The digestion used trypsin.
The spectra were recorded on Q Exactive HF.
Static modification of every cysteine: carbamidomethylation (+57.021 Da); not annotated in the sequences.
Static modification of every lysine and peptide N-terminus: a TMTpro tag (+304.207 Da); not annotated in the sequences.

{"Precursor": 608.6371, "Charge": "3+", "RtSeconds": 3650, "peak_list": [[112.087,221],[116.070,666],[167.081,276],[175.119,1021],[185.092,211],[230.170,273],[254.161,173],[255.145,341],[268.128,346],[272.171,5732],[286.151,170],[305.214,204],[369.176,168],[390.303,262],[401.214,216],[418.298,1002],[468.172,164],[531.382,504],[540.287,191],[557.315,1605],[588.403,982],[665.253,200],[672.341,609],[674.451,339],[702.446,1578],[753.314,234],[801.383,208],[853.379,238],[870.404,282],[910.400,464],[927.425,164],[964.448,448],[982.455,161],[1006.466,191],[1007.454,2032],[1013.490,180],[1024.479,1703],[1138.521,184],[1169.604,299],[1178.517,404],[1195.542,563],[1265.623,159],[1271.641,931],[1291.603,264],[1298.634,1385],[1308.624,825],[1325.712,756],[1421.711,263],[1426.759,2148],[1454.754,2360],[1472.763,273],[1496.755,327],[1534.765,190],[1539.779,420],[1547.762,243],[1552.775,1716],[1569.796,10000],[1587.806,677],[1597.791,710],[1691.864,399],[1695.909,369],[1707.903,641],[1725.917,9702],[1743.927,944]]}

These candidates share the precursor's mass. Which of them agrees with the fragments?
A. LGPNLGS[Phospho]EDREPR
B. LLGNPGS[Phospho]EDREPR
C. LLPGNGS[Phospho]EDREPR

B fits best. Matched b and y ions per candidate: 7 for A, 10 for B and 8 for C.

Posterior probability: 99%
Annotated peaks: 112.087 immonium R-NH3, 175.119 y1, 254.161 y2-H2O, 255.145 y2-NH3, 272.171 y2, 305.214 whole tag, 390.303 a1, 401.214 y3, 418.298 b1, 531.382 b2, 540.287 y4-NH3, 557.315 y4, 588.403 b3, 672.341 y5, 674.451 a4, 702.446 b4, 801.383 y6, 870.404 y7-H3PO4, 927.425 y8-H3PO4, 1024.479 y9-H3PO4, 1138.521 y10-H3PO4, 1169.604 b9-H3PO4, 1195.542 y11-H3PO4, 1308.624 y12-H3PO4, 1325.712 b10-H3PO4, 1454.754 b11-H3PO4